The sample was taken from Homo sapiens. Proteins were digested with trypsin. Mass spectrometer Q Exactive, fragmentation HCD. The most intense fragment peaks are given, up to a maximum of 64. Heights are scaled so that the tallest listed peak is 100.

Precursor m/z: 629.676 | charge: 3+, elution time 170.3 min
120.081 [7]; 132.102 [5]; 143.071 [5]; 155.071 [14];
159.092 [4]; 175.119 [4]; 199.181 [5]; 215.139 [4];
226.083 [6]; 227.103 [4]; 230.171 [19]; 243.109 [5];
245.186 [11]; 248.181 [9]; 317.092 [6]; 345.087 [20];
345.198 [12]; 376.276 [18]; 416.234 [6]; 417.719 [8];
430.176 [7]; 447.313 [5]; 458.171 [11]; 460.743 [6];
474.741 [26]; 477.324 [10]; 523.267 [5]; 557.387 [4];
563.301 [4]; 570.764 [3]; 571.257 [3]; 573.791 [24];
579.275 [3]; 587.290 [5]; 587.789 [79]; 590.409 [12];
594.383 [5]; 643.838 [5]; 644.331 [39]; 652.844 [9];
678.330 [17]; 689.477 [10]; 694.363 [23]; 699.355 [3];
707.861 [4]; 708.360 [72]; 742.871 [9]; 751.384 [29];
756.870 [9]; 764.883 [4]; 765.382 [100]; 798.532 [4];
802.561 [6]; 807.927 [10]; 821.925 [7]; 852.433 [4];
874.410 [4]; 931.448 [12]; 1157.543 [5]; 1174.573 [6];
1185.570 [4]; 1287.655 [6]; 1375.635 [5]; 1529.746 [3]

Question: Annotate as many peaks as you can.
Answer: 120.081 [immonium F]; 132.102 [y1]; 227.103 [int PE]; 230.171 [whole tag]; 243.109 [int QN]; 245.186 [y2]; 345.198 [b1]; 416.234 [b2]; 417.719 [b5^2]; 474.741 [b6^2]; 523.267 [b7^2]; 563.301 [b3]; 579.275 [b8-17^2]; 587.789 [b8^2]; 644.331 [b9^2]; 678.330 [b4]; 699.355 [b10-18^2]; 708.360 [b10^2]; 756.870 [b11-17^2]; 765.382 [b11^2]; 821.925 [b12^2]; 931.448 [b6-17]; 1157.543 [b8-17]; 1174.573 [b8]; 1287.655 [b9]; 1529.746 [b11]

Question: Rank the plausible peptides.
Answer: {"(tmt)-DAFDRNPELQNLLL": "99%"}

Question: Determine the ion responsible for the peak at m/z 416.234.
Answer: m/z 416.234 = b2; the first 2 residues (DA), charge 1+.

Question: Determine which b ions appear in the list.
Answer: b1, b2, b3, b4, b5, b6, b7, b8, b9, b10, b11 and b12.

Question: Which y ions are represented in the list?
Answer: y1 and y2.

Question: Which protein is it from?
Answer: 6-phosphogluconate dehydrogenase, decarboxylating (PGD, P52209), residues 378 to 391.